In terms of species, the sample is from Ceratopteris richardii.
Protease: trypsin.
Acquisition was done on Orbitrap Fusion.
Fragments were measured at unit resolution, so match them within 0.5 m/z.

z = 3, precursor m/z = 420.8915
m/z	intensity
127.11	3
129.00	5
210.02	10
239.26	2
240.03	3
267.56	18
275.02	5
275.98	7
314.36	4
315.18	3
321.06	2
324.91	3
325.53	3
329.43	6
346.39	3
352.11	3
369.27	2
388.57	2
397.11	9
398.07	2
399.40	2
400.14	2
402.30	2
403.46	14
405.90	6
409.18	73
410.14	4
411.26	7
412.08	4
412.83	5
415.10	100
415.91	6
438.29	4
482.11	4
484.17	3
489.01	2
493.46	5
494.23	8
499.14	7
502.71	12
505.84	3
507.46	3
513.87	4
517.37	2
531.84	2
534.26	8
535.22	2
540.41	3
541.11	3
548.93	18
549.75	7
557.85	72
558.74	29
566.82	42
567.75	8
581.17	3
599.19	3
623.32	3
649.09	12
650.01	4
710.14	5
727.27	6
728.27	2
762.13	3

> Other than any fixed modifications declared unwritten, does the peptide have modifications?
No reportable modification.

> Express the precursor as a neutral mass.
Neutral mass: 1259.653 Da; formula: (m/z − 1.00728) × 3.

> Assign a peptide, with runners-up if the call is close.
KQELLDHYSK
How sure: 0.99

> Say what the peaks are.
240.03 is b2-NH3 | 267.56 is y4^2 | 397.11 is y3 | 398.07 is y3+i | 415.10 is precursor-H2O^3 | 482.11 is b4-NH3 | 494.23 is y8-NH3^2 or y8-H2O^2 | 499.14 is b4 | 502.71 is y8^2 | 548.93 is b9-H2O^2 | 557.85 is b9^2 | 566.82 is y9^2 | 649.09 is y5 | 650.01 is y5+i | 727.27 is b6 | 728.27 is b6+i

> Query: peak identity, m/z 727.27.
The peak at m/z 727.27 comes from b6, that is, the first 6 residues (KQELLD), charge 1+.